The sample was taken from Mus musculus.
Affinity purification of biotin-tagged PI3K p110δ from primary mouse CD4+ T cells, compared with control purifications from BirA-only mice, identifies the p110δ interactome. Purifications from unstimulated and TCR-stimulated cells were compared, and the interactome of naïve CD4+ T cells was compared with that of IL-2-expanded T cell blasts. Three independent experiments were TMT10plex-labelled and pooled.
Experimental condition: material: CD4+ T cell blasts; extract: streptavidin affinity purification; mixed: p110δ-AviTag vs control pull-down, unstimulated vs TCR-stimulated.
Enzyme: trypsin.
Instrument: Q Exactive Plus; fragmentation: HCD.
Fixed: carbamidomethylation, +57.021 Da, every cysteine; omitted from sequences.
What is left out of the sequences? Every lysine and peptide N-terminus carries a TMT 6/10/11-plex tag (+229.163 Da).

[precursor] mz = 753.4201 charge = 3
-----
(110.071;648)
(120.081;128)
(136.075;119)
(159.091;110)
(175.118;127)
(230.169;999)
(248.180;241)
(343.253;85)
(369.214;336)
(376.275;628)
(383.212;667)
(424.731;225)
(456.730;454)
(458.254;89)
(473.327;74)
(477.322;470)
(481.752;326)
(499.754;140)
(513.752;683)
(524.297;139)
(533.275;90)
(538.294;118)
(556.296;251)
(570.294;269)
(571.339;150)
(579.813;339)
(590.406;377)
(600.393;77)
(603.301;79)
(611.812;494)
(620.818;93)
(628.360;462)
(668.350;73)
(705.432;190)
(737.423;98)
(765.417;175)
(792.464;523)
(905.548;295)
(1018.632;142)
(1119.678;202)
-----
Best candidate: NGGLGHM[+15.9949]NITLLSDITK (prob. 0.99)
Modified residues: oxidation on M7
Mass error: -5.4 ppm
Matched intensity: 73%
Bond coverage: 14 of 16
Precursor neutral mass: 2257.238 Da
Peak labels: 376.275 is y1, 477.322 is y2, 590.406 is y3, 705.432 is y4, 792.464 is y5, 905.548 is y6, 1018.632 is y7, 1119.678 is y8, 458.254 is b3, 571.339 is b4, 628.360 is b5, 765.417 is b6, 383.212 is b6^2+, 456.730 is b7^2+, 513.752 is b8^2+, 570.294 is b9^2+, 620.818 is b10^2+, 611.812 is b10-H2O^2+, 668.350 is b11-H2O^2+, 737.423 is a6, 110.071 is H immonium, 230.169 is cleaved tag